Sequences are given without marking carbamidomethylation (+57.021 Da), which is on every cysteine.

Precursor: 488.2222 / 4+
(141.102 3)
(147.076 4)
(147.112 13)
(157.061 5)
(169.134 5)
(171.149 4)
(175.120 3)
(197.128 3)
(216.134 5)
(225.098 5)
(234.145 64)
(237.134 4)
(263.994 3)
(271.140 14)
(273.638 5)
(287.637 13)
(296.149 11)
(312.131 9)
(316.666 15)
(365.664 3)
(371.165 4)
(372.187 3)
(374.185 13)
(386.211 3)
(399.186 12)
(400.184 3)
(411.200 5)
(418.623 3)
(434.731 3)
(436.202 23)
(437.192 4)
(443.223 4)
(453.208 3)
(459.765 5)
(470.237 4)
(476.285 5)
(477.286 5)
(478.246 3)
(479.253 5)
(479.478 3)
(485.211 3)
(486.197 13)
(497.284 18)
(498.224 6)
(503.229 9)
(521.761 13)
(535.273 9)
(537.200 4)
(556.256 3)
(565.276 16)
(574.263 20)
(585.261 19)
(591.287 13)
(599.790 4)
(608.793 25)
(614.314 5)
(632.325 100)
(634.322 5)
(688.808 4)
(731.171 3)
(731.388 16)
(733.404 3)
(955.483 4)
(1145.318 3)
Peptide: MK[GG]EACSSSSHVPVSDSK, 0.99
Mods: a diglycine remnant of ubiquitin on K2
Chemical formula: C77H128N24O31S2
Precursor mass error: -1.1 ppm
Intensity explained: 71%
Bond coverage: 14 of 16
From protein: Ras association domain-containing protein 4 (Rassf4, Q8CB96)
Protein's organism: Mus musculus
Precursor neutral mass: 1948.860 Da
Residues whose order the peaks leave open: M1-K2, S14-D15
Peak identities:
147.112 → y1
169.134 → int. VP-CO
197.128 → int. VP
216.134 → y2-H2O
225.098 → int. SH
234.145 → y2
237.134 → int. HV
287.637 → b4++
312.131 → int. SSH
316.666 → y6++
372.187 → int. K[GG]E
374.185 → b2
399.186 → int. PVSD
411.200 → int. SSHV
434.731 → y8++
436.202 → y4
443.223 → int. K[GG]EA
478.246 → y9++
486.197 → b3-NH3
503.229 → b3
521.761 → y10++
535.273 → y5
556.256 → b4-H2O
565.276 → y11++
574.263 → b4
599.790 → y12-H2O++
608.793 → y12++
614.314 → y6-H2O
632.325 → y6
688.808 → y13++
731.388 → y7
955.483 → y9

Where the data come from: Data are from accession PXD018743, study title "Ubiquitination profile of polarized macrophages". The sample under study is from Mus musculus. The sample: material: macrophages; treatment: lipopolysaccharide; extract: K-ε-GG ubiquitin remnant peptide enrichment. Proteins were cut into peptides with trypsin. Spectra from Q Exactive, fragmentation method HCD.